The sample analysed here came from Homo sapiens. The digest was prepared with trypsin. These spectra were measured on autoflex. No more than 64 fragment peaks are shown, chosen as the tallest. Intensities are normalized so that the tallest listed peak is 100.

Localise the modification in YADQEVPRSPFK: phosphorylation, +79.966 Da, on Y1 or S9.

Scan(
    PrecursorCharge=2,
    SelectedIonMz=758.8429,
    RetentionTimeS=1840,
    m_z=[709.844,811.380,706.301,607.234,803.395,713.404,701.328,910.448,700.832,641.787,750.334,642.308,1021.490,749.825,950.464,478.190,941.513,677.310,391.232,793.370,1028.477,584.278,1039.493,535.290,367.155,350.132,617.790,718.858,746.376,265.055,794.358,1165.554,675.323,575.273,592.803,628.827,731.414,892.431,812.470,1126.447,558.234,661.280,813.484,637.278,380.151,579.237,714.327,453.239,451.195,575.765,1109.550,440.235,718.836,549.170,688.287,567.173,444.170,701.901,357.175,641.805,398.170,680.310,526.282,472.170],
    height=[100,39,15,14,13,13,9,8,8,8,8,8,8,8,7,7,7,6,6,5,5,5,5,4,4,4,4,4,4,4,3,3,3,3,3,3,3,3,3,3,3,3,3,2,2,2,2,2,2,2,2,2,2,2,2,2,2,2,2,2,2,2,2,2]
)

The position is S9, as in YADQEVPRS(ph)PFK. With the modification on S9 there is a fit to b5 at 607.234, b6 at 706.301 and y6 at 811.380; with it on Y1 there is not.

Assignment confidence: 0.99
Peak annotations: {"y3": 391.232, "y4": 558.234, "y5": 714.327, "y6": 811.380, "y7": 910.448, "y8": 1039.493, "y9²⁺": 584.278, "y10²⁺": 641.787, "y11²⁺": 677.310, "b3": 350.132, "b4": 478.190, "b5": 607.234, "b6": 706.301, "b9": 1126.447, "y6-H3PO4": 713.404, "y6-H2O": 793.370, "y6-NH3": 794.358, "y7-H3PO4": 812.470, "y7-H2O": 892.431, "y8-H3PO4": 941.513, "y8-H2O": 1021.490, "y9-H3PO4²⁺": 535.290, "y9-H2O²⁺": 575.273, "y9-NH3²⁺": 575.765, "y10-H3PO4²⁺": 592.803, "b6-H2O": 688.287, "b9-H3PO4": 1028.477, "a5": 579.237, "precursor-H3PO4²⁺": 709.844, "precursor-H2O²⁺": 749.825, "precursor-NH3²⁺": 750.334, "int. S(ph)P": 265.055, "int. QEV": 357.175, "int. ADQE": 444.170}